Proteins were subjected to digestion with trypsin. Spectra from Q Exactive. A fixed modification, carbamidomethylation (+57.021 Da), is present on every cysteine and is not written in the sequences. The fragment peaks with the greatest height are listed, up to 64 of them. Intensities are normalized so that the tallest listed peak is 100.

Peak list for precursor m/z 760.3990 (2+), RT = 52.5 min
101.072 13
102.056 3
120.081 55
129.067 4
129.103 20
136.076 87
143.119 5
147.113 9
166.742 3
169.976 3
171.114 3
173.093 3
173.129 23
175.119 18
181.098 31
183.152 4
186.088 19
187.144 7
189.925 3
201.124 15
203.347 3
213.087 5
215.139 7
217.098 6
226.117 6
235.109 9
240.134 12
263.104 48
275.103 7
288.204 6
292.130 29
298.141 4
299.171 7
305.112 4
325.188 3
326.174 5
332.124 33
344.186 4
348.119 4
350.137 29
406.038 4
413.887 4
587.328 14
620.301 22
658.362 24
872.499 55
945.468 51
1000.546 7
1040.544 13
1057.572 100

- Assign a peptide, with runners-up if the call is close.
  FDSIGQLTAANNLR
Confidence in the match: 0.99
Not ruled out: nothing close

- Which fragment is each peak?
  immonium Q 101.072; immonium F 120.081; internal IG-CO 143.119; internal IG 171.114; internal TA 173.093; internal SI-CO 173.129; y1 175.119; internal GQ 186.088; internal LT-CO 187.144; internal SI 201.124; internal LT 215.139; a2 235.109; b2 263.104; y2 288.204; internal IGQ 299.171; b3-H2O 332.124; b3 350.137; y5 587.328; y6 658.362; y8 872.499; y9 1000.546; y10-NH3 1040.544; y10 1057.572

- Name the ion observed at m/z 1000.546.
  That peak, m/z 1000.546, is y9: the last 9 residues (QLTAANNLR), charge 1+.

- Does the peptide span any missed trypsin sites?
  Zero.